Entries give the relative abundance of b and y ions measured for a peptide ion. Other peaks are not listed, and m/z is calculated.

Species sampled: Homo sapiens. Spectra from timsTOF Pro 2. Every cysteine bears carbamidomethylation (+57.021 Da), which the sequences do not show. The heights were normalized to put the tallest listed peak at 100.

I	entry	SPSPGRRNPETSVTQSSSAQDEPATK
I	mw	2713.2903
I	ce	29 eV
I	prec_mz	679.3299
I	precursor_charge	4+
- 248.160 (45) "y2"
- 330.664 (4) "y6(2+)"
- 394.693 (57) "y7(2+)"
- 416.250 (35) "y4"
- 473.727 (55) "y9(2+)"
- 545.293 (56) "y5"
- 560.759 (43) "y11(2+)"
- 590.297 (60) "b11(2+)"
- 624.789 (19) "y12(2+)"
- 633.813 (45) "b12(2+)"
- 660.320 (100) "y6"
- 675.313 (39) "y13(2+)"
- 683.347 (60) "b13(2+)"
- 724.847 (44) "y14(2+)"
- 733.871 (55) "b14(2+)"
- 788.378 (51) "y7"
- 797.900 (44) "b15(2+)"
- 841.416 (19) "b16(2+)"
- 859.416 (45) "y8"
- 884.932 (81) "b17(2+)"
- 928.448 (49) "b18(2+)"
- 946.448 (26) "y9"
- 963.967 (24) "b19(2+)"
- 1027.996 (36) "b20(2+)"
- 1033.480 (30) "y10"
- 1120.512 (15) "y11"
- 1150.031 (11) "b22(2+)"

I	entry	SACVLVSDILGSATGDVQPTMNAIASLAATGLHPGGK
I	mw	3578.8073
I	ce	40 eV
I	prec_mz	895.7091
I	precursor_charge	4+
- 319.107 (70) "b3"
- 358.208 (54) "y4"
- 418.175 (37) "b4"
- 495.267 (33) "y5"
- 531.260 (41) "b5"
- 630.328 (71) "b6"
- 646.870 (44) "y14(2+)"
- 717.360 (35) "b7"
- 739.410 (47) "y16(2+)"
- 766.421 (20) "y8"
- 832.387 (74) "b8"
- 837.458 (24) "y9"
- 855.454 (30) "y18(2+)"
- 903.980 (41) "y19(2+)"
- 908.495 (16) "y10"
- 945.471 (45) "b9"
- 968.009 (60) "y20(2+)"
- 1017.544 (49) "y21(2+)"
- 1021.579 (14) "y11"
- 1058.555 (24) "b10"
- 1075.057 (37) "y22(2+)"
- 1103.568 (52) "y23(2+)"
- 1108.611 (34) "y12"
- 1115.577 (15) "b11"
- 1154.092 (71) "y24(2+)"
- 1179.648 (37) "y13"
- 1189.610 (13) "y25(2+)"
- 1202.609 (55) "b12"
- 1261.637 (100) "y27(2+)"
- 1292.732 (29) "y14"
- 1318.179 (39) "y28(2+)"

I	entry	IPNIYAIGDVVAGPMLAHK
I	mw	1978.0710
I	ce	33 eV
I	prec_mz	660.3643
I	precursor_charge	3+
- 325.187 (34) "b3"
- 355.209 (37) "y3"
- 377.207 (65) "y7(2+)"
- 412.726 (52) "y8(2+)"
- 438.271 (47) "b4"
- 462.260 (44) "y9(2+)"
- 468.293 (37) "y4"
- 599.333 (45) "y5"
- 601.334 (22) "b5"
- 654.361 (37) "y13(2+)"
- 672.372 (78) "b6"
- 689.879 (53) "y14(2+)"
- 696.386 (76) "y6"
- 753.408 (54) "y7"
- 785.456 (76) "b7"
- 824.445 (100) "y8"
- 842.477 (30) "b8"
- 923.513 (40) "y9"
- 957.504 (51) "b9"
- 1022.582 (9) "y10"
- 1056.572 (47) "b10"
- 1137.609 (4) "y11"
- 1155.641 (26) "b11"
- 1194.630 (14) "y12"
- 1378.751 (19) "y14"
- 1380.752 (38) "b14"

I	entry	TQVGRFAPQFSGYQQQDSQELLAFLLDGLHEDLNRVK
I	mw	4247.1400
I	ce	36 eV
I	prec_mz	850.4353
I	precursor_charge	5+
- 230.114 (49) "b2"
- 329.182 (55) "b3"
- 345.190 (66) "b6(2+)"
- 429.235 (70) "b8(2+)"
- 493.264 (32) "b9(2+)"
- 516.325 (49) "y4"
- 542.305 (45) "b5"
- 566.799 (77) "b10(2+)"
- 590.825 (68) "y10(2+)"
- 610.315 (73) "b11(2+)"
- 629.409 (7) "y5"
- 638.825 (53) "b12(2+)"
- 648.339 (57) "y11(2+)"
- 689.373 (23) "b6"
- 704.881 (78) "y12(2+)"
- 720.357 (83) "b13(2+)"
- 744.436 (26) "y6"
- 760.410 (83) "b7"
- 761.423 (61) "y13(2+)"
- 784.386 (69) "b14(2+)"
- 834.957 (13) "y14(2+)"
- 848.416 (59) "b15(2+)"
- 870.476 (100) "y15(2+)"
- 873.479 (24) "y7"
- 927.018 (72) "y16(2+)"
- 969.958 (66) "b17(2+)"
- 983.560 (64) "y17(2+)"
- 985.521 (44) "b9"
- 1013.474 (59) "b18(2+)"
- 1048.081 (44) "y18(2+)"
- 1112.110 (52) "y19(2+)"
- 1132.590 (44) "b10"
- 1142.025 (47) "b20(2+)"
- 1155.626 (66) "y20(2+)"
- 1180.643 (24) "y10"
- 1198.567 (31) "b21(2+)"
- 1213.140 (66) "y21(2+)"
- 1219.622 (53) "b11"
- 1255.109 (50) "b22(2+)"
- 1276.643 (19) "b12"
- 1295.670 (30) "y11"
- 1341.198 (31) "y23(2+)"
- 1405.228 (49) "y24(2+)"
- 1439.707 (35) "b13"

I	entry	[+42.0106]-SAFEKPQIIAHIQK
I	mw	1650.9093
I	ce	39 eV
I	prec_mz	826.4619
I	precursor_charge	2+
- 348.155 (30) "b3"
- 388.255 (51) "y3"
- 477.198 (64) "b4"
- 525.314 (100) "y4"
- 596.352 (84) "y5"
- 709.436 (47) "y6"
- 1047.631 (34) "y9"
- 1056.572 (46) "b9"
- 1127.609 (31) "b10"
- 1175.726 (46) "y10"
- 1264.668 (16) "b11"
- 1304.769 (49) "y11"
- 1377.753 (44) "b12"

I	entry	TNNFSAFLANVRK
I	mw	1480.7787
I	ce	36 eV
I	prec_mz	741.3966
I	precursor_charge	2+
- 216.098 (53) "b2"
- 303.214 (42) "y2"
- 330.141 (50) "b3"
- 402.282 (50) "y3"
- 477.209 (43) "b4"
- 516.325 (75) "y4"
- 564.241 (55) "b5"
- 587.362 (83) "y5"
- 635.278 (46) "b6"
- 700.446 (65) "y6"
- 782.347 (54) "b7"
- 847.515 (100) "y7"
- 895.431 (34) "b8"
- 918.552 (75) "y8"
- 1005.584 (86) "y9"
- 1152.652 (60) "y10"
- 1179.579 (14) "b11"
- 1266.695 (47) "y11"
- 1335.680 (17) "b12"

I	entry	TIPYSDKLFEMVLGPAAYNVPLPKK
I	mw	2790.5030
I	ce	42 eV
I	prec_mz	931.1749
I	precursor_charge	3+
- 372.261 (39) "y3"
- 459.750 (100) "b8(2+)"
- 475.255 (90) "b4"
- 582.397 (27) "y5"
- 599.353 (68) "y11(2+)"
- 627.864 (46) "y12(2+)"
- 677.314 (76) "b6"
- 795.509 (65) "y7"
- 797.913 (56) "b14(2+)"
- 881.958 (77) "b16(2+)"
- 958.572 (53) "y8"
- 999.008 (54) "b18(2+)"
- 1065.562 (70) "b9"
- 1100.646 (17) "y10"
- 1105.564 (87) "b20(2+)"
- 1197.699 (37) "y11"
- 1240.667 (64) "y22(2+)"
- 1254.720 (54) "y12"
- 1289.193 (51) "y23(2+)"
- 1325.645 (28) "b11"
- 1367.805 (64) "y13"
- 1424.713 (46) "b12"
- 1537.797 (13) "b13"

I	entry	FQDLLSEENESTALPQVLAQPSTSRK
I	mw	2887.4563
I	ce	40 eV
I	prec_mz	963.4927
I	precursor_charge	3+
- 276.134 (65) "b2"
- 303.214 (53) "y2"
- 391.161 (24) "b3"
- 504.245 (43) "b4"
- 578.326 (21) "y5"
- 607.846 (53) "y11(2+)"
- 617.329 (42) "b5"
- 656.373 (68) "y12(2+)"
- 675.378 (52) "y6"
- 704.361 (100) "b6"
- 712.915 (40) "y13(2+)"
- 748.433 (30) "y14(2+)"
- 798.957 (66) "y15(2+)"
- 833.404 (43) "b7"
- 842.473 (16) "y16(2+)"
- 874.474 (20) "y8"
- 906.994 (50) "y17(2+)"
- 962.447 (47) "b8"
- 964.016 (34) "y18(2+)"
- 987.558 (20) "y9"
- 1028.537 (45) "y19(2+)"
- 1076.490 (38) "b9"
- 1086.627 (4) "y10"
- 1093.058 (35) "y20(2+)"
- 1136.574 (50) "y21(2+)"
- 1193.116 (23) "y22(2+)"
- 1214.685 (43) "y11"
- 1249.658 (36) "y23(2+)"
- 1311.738 (28) "y12"
- 1577.733 (25) "b14"

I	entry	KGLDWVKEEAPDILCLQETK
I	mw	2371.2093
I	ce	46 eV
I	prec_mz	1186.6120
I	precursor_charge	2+
- 414.235 (82) "b4"
- 618.346 (58) "y5"
- 827.477 (97) "b7"
- 1004.544 (100) "y8"
- 1156.600 (32) "b10"
- 1287.661 (23) "y11"

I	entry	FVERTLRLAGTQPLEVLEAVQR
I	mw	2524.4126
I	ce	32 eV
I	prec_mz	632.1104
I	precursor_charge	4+
- 402.246 (18) "y3"
- 473.283 (52) "y4"
- 572.335 (33) "b10(2+)"
- 577.332 (52) "y10(2+)"
- 602.326 (100) "y5"
- 622.859 (72) "b11(2+)"
- 686.888 (51) "b12(2+)"
- 715.410 (21) "y6"
- 791.957 (42) "b14(2+)"
- 814.478 (32) "y7"
- 856.478 (46) "b15(2+)"
- 906.012 (25) "b16(2+)"
- 943.521 (99) "y8"
- 962.554 (44) "b17(2+)"
- 1056.605 (30) "y9"

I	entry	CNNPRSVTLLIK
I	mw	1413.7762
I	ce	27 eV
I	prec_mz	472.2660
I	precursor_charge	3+
- 275.081 (100) "b2"
- 389.124 (56) "b3"
- 465.217 (73) "b8(2+)"
- 465.311 (59) "y8(2+)"
- 486.365 (58) "y4"
- 513.837 (81) "y9(2+)"
- 570.859 (91) "y10(2+)"
- 587.413 (57) "y5"
- 627.880 (97) "y11(2+)"
- 773.513 (61) "y7"
- 929.426 (31) "b8"
- 1042.510 (43) "b9"
- 1155.594 (43) "b10"

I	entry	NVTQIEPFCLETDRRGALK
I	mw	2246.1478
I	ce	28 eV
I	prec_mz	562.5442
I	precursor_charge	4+
- 214.119 (32) "b2"
- 315.166 (21) "b3"
- 556.309 (40) "b5"
- 579.833 (83) "y10(2+)"
- 659.848 (85) "y11(2+)"
- 685.352 (60) "b6"
- 700.458 (53) "y6"
- 733.383 (21) "y12(2+)"
- 781.909 (78) "y13(2+)"
- 782.404 (48) "b7"
- 846.430 (58) "y14(2+)"
- 902.972 (54) "y15(2+)"
- 958.968 (30) "b16(2+)"
- 967.002 (100) "y16(2+)"
- 1089.503 (28) "b9"

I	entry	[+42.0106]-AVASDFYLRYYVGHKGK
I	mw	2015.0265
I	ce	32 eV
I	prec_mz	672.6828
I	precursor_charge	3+
- 213.123 (12) "b2"
- 284.160 (12) "b3"
- 332.229 (14) "y3"
- 371.193 (16) "b4"
- 469.288 (6) "y4"
- 486.219 (8) "b5"
- 526.310 (13) "y5"
- 533.272 (8) "b9(2+)"
- 554.307 (15) "y9(2+)"
- 610.849 (17) "y10(2+)"
- 625.378 (8) "y6"
- 633.288 (9) "b6"
- 692.380 (15) "y11(2+)"
- 765.914 (19) "y12(2+)"
- 774.380 (4) "b13(2+)"
- 788.441 (8) "y7"
- 796.351 (7) "b7"
- 823.428 (25) "y13(2+)"
- 866.944 (95) "y14(2+)"
- 902.462 (100) "y15(2+)"
- 935.468 (7) "b16(2+)"
- 951.505 (11) "y8"
- 951.997 (16) "y16(2+)"
- 1065.536 (2) "b9"
- 1228.600 (7) "b10"

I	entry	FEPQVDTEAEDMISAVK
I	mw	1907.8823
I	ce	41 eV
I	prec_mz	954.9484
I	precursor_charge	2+
- 277.118 (100) "b2"
- 374.171 (46) "b3"
- 404.250 (41) "y4"
- 502.230 (41) "b4"
- 601.298 (51) "b5"
- 648.375 (51) "y6"
- 716.325 (29) "b6"
- 763.402 (42) "y7"
- 817.373 (35) "b7"
- 892.444 (44) "y8"
- 946.415 (30) "b8"
- 963.482 (41) "y9"
- 1017.452 (56) "b9"
- 1092.524 (25) "y10"
- 1193.572 (42) "y11"
- 1308.599 (6) "y12"
- 1407.667 (29) "y13"
- 1632.779 (51) "y15"
- 1663.716 (26) "b15"